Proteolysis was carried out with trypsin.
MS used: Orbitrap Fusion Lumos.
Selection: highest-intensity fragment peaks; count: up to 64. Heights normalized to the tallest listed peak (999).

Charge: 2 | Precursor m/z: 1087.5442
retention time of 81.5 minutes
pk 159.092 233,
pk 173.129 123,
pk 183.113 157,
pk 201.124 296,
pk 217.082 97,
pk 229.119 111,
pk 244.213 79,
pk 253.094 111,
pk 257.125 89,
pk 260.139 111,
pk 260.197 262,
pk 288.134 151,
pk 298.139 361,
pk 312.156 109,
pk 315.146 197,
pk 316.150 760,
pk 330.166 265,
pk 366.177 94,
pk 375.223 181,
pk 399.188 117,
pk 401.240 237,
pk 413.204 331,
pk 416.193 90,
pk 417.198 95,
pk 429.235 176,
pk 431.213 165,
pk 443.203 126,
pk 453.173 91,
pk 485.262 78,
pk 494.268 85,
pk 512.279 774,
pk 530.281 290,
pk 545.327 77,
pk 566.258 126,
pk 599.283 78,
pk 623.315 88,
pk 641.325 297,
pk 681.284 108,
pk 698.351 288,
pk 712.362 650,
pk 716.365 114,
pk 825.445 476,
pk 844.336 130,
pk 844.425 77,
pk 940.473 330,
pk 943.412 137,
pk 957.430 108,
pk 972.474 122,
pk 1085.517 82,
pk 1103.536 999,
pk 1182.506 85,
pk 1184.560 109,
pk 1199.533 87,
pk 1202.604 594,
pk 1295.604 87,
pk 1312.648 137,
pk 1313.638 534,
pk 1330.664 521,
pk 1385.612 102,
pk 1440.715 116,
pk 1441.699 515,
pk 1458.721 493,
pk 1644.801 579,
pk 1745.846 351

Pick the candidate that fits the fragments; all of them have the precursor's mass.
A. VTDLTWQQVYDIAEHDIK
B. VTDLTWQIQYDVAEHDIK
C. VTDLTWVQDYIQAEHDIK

VTDLTWQQVYDIAEHDIK, candidate A. Matched b and y ions per candidate: 20 for A, 15 for B and 13 for C.

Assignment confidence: 99%
Ion assignments: 159.092 -> imm(W), 173.129 -> a2, 183.113 -> b2-H2O, 201.124 -> b2, 217.082 -> internal-TD, 229.119 -> internal-DL, 253.094 -> internal-HD, 257.125 -> internal-QQ, 260.139 -> internal-TW-CO, 260.197 -> y2, 288.134 -> internal-TW, 298.139 -> b3-H2O, 312.156 -> internal-TDL-H2O, 315.146 -> internal-WQ, 316.150 -> b3, 330.166 -> internal-TDL, 366.177 -> internal-HDI, 375.223 -> y3, 401.240 -> a4, 416.193 -> internal-TWQ, 429.235 -> b4, 431.213 -> internal-TDLT, 443.203 -> internal-WQQ, 453.173 -> internal-AEHD, 494.268 -> y4-H2O, 512.279 -> y4, 530.281 -> b5, 623.315 -> y5-H2O, 641.325 -> y5, 698.351 -> b6-H2O, 712.362 -> y6, 716.365 -> b6, 825.445 -> y7, 844.425 -> b7, 940.473 -> y8, 972.474 -> b8, 1085.517 -> y9-H2O, 1103.536 -> y9, 1202.604 -> y10, 1312.648 -> y11-H2O, 1313.638 -> y11-NH3, 1330.664 -> y11, 1440.715 -> y12-H2O, 1441.699 -> y12-NH3, 1458.721 -> y12, 1644.801 -> y13, 1745.846 -> y14